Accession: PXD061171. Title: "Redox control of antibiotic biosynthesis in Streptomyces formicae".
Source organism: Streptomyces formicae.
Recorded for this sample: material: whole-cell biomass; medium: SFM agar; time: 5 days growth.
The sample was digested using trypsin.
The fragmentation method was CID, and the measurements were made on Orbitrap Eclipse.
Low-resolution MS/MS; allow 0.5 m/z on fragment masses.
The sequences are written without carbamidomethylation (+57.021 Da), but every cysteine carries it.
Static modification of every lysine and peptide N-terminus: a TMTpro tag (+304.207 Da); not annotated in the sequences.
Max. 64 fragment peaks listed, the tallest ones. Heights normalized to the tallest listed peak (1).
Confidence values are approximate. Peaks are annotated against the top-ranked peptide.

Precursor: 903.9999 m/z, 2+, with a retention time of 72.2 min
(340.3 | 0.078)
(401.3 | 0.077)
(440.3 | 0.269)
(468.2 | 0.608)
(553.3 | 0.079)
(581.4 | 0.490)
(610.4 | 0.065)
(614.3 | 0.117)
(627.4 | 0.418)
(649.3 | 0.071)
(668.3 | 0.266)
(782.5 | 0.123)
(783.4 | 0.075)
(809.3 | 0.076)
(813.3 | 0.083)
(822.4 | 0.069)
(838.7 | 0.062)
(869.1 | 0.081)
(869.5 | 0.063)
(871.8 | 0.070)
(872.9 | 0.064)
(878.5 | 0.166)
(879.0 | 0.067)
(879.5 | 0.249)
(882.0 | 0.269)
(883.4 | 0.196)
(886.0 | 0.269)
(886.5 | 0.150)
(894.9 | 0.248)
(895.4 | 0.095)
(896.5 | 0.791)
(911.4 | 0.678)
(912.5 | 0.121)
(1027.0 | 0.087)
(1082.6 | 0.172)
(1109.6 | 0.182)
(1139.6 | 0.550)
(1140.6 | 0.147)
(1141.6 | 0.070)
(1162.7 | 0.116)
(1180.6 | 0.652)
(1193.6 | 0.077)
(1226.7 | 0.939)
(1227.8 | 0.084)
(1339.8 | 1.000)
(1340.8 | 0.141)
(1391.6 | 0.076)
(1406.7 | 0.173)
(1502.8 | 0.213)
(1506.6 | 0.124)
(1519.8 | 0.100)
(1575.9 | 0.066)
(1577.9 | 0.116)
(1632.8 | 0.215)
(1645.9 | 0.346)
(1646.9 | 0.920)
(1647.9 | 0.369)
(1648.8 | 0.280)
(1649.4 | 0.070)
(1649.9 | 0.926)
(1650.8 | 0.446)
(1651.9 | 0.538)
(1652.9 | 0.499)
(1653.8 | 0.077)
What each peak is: 401.3 = y3, 440.3 = a1, 468.2 = b1, 553.3 = a2, 581.4 = b2, 610.4 = y5-NH3, 614.3 = y12++, 627.4 = y5, 668.3 = b3, 782.5 = b5, 783.4 = b5 M+1, 878.5 = y8-H2O, 879.5 = y8-NH3, 883.4 = a6, 894.9 = precursor-H2O++, 896.5 = y8, 911.4 = b6, 912.5 = b6 M+1, 1082.6 = y10, 1109.6 = b8, 1139.6 = y11, 1140.6 = y11 M+1, 1162.7 = b9-H2O, 1180.6 = b9, 1226.7 = y12, 1227.8 = y12 M+1, 1339.8 = y13, 1340.8 = y13 M+1, 1406.7 = b11, 1519.8 = b12, 1632.8 = b13
Proposed peptide: YLSGGEPTAPEIIR (confidence 0.99)
Molecular formula: C75[13C]7H132N18[15N]2O25
Calculated monoisotopic mass: 1805.9848 Da
Mass error: +0.2 ppm
Intensity explained: 58%
Bonds covered: 11 of 13
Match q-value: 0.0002
Neutral mass: 1805.985 Da
Residues whose order the peaks leave open: P7-T8, P10-E11